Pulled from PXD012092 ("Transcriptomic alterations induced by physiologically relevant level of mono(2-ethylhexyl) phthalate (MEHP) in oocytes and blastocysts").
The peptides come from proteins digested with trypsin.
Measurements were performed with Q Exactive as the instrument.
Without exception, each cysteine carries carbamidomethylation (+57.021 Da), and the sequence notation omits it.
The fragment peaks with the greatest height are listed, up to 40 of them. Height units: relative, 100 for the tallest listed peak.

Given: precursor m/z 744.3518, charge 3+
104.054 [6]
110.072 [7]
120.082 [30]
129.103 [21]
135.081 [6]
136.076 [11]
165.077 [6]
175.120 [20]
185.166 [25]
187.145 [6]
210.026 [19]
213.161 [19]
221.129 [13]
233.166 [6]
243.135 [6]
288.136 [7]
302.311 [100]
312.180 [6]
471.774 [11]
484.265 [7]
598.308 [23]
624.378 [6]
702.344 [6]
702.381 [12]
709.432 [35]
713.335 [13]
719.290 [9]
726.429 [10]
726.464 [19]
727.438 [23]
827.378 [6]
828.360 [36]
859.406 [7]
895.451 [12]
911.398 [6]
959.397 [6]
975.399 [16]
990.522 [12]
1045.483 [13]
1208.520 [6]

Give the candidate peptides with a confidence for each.
VLGQHQMTITFM(+15.99)N(+0.98)DNTAHR
Match confidence: firm

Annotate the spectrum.
m/z 104.054: immonium M
m/z 110.072: immonium H
m/z 120.082: immonium F
m/z 175.120: y1
m/z 185.166: a2
m/z 213.161: b2
m/z 312.180: y2
m/z 484.265: y4
m/z 598.308: y5
m/z 702.344: b12(2+)
m/z 713.335: y6
m/z 828.360: y7
m/z 895.451: b8
m/z 911.398: y8-CH4SO
m/z 975.399: y8
m/z 990.522: b9-H2O

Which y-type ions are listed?
y1, y2, y4, y5, y6, y7 and y8.

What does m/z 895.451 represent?
The peak at m/z 895.451 belongs to b8, i.e. the first 8 residues (VLGQHQMT), charge 1+.

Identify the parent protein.
Zona pellucida sperm-binding protein 2 (ZP2, Q9BH10), residues 106 to 124.

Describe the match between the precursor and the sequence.
Computed m/z 744.3493, giving +3.4 ppm error.